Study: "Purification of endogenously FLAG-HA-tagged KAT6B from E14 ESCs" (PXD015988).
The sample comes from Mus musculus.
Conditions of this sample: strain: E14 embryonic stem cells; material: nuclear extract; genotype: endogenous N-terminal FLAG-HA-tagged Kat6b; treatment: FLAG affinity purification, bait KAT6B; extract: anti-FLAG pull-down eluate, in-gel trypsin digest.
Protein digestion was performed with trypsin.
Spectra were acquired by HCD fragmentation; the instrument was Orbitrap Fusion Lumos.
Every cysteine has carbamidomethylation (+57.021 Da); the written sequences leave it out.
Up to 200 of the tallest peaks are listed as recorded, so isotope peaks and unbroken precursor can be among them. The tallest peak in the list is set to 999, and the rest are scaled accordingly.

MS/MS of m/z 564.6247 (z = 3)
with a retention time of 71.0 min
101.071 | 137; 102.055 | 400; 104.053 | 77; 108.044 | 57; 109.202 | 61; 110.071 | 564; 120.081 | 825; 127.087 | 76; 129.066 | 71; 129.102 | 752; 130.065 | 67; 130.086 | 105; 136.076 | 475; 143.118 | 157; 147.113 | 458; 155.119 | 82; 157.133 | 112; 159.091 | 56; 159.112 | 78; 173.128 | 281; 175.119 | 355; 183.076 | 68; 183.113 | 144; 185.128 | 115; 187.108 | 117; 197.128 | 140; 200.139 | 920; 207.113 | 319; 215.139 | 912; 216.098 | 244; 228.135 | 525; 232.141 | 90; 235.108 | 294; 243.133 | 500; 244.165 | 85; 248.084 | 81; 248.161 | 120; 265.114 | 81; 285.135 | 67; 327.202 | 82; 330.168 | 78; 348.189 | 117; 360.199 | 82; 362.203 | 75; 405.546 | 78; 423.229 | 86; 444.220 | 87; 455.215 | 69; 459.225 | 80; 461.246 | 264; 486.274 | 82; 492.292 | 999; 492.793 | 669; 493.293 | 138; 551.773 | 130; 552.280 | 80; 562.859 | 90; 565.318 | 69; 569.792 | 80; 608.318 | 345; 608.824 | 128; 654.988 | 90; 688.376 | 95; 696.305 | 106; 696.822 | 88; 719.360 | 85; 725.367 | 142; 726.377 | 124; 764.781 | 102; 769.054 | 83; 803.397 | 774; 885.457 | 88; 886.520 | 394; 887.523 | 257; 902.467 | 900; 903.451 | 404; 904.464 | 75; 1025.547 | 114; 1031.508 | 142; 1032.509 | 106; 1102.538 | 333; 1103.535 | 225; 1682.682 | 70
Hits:
1. LESFLAQDQDLKER (confident, 99%)
Modifications: none; Molecular formula: C73H118N20O26; Theoretical neutral mass: 1690.8526 Da; Error: -0.2 ppm; Backbone bonds with an ion: 7 of 13; Protein match: Probable ATP-dependent RNA helicase DDX10 (Ddx10, Q80Y44); Location: 455-468; Taxon: Mus musculus; Residues whose order the peaks leave open: L1-E2, D8-E13
Peak assignments:
175.119,y1+
903.451,y7+
1031.508,y8+
1102.538,y9+
551.773,y9++
608.318,y10++
725.367,y12++
243.133,b2+
330.168,b3+
459.225,b4-H2O+
215.139,a2+
348.189,int SFL
101.071,imm(Q)
102.055,imm(E)
120.081,imm(F)
552.280,y9++ isotope
608.824,y10++ isotope
1032.509,y8+ isotope
1103.535,y9+ isotope
Probably mixed in: NLVDNITGQR, charge 2, m/z 565.30; its peaks: b2+ 228.135, b3+ 327.202, y3+ 360.199, y4+ 461.246, y6+ 688.376, y7+ 803.397, y8+ 902.467